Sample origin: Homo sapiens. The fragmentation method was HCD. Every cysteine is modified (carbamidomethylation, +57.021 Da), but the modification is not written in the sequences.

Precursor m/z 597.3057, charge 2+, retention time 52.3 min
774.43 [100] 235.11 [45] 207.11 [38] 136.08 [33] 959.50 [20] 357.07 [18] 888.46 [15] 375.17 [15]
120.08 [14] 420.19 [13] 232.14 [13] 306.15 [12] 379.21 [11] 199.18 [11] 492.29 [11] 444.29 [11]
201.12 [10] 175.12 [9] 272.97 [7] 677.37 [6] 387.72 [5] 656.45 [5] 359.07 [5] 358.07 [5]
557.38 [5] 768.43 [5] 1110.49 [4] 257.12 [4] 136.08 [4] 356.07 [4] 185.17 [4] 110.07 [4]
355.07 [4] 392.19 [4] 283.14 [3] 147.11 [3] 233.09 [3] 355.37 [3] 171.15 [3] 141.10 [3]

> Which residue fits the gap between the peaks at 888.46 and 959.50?
The difference is 71.04, which corresponds to alanine (A), residue mass 71.04.

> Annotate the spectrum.
y7	774.43
b2	235.11
a2	207.11
imm Y	136.08
y9	959.50
y8	888.46
imm F	120.08
b4	420.19
y2	232.14
b3	306.15
y3	379.21
y4	492.29
y1	175.12
y6	677.37
y7^2	387.72
internal AAN	257.12
a4	392.19
internal ANP	283.14

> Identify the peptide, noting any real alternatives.
YAANPGQLFGR, 0.99